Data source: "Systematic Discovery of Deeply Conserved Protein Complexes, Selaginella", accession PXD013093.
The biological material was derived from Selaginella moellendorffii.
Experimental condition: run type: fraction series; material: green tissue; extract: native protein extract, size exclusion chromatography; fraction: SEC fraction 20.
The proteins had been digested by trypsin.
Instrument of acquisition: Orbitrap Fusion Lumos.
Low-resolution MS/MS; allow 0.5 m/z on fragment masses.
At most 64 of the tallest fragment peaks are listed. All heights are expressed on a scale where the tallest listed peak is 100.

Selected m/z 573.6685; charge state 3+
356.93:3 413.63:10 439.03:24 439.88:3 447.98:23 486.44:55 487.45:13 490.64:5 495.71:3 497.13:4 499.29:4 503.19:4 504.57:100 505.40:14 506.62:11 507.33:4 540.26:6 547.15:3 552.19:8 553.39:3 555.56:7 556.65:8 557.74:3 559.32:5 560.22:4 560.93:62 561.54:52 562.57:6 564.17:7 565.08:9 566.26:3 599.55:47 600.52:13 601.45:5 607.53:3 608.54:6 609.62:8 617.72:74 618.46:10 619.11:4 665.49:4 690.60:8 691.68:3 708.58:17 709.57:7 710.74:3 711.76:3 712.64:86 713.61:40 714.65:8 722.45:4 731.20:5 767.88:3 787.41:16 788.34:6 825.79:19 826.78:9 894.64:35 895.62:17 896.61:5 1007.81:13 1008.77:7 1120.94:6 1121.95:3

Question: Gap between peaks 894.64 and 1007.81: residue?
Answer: Between the peaks lies a gap of 113.17, matching leucine or isoleucine (L/I), for which the residue mass is 113.08.

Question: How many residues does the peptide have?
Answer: Residue count: 14.

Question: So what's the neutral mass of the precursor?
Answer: 1717.984 Da = 3 × (m/z − 1.00728).

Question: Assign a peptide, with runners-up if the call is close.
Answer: HNLELTWLILPELK (99%)

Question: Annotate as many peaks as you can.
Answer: y4 486.44 | y5 599.55 | y6 712.64 | y6++ 356.93 | y7 825.79 | y7++ 413.63 | b5 607.53 | b6 708.58 | b7 894.64 | b7++ 447.98 | b8 1007.81 | b8++ 504.57 | b9++ 560.93 | b10++ 617.72 | b13++ 787.41 | b6-H2O 690.60 | b7-H2O++ 439.03 | y4 13C 487.45 | y5 13C 600.52 | b6-H2O 13C 691.68 | b6 13C 709.57 | y6 13C 713.61 | y7 13C 826.78 | b7 13C 895.62 | b8 13C 1008.77

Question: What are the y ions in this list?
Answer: y4, y5, y6 and y7.